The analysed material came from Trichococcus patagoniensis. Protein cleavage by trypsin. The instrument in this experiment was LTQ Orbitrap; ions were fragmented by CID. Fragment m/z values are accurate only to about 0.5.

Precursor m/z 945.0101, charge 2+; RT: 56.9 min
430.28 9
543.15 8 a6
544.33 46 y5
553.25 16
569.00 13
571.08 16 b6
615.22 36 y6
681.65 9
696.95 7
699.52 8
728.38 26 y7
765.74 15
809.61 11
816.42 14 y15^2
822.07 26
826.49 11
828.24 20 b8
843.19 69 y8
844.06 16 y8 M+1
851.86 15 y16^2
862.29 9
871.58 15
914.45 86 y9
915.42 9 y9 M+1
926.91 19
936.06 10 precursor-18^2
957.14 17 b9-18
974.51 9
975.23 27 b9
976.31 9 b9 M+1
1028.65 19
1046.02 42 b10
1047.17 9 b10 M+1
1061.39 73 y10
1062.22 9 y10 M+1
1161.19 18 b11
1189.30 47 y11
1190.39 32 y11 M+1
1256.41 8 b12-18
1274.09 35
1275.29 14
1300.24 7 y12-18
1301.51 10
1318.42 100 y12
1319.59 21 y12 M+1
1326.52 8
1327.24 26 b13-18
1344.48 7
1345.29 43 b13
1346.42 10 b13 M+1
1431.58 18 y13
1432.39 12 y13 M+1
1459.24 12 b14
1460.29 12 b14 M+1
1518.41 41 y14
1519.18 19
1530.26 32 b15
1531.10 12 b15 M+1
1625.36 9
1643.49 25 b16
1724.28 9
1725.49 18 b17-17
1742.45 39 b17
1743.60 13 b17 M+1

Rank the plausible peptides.
GEALSIEQFADLANALVK (confidence 0.99)

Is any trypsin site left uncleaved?
None were missed.

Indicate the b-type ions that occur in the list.
b6, b8, b9, b10, b11, b13, b14, b15, b16 and b17.

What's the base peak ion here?
m/z 1318.42 represents y12, namely the last 12 residues (EQFADLANALVK), charge 1+.

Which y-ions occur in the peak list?
y5, y6, y7, y8, y9, y10, y11, y12, y13, y14, y15 and y16.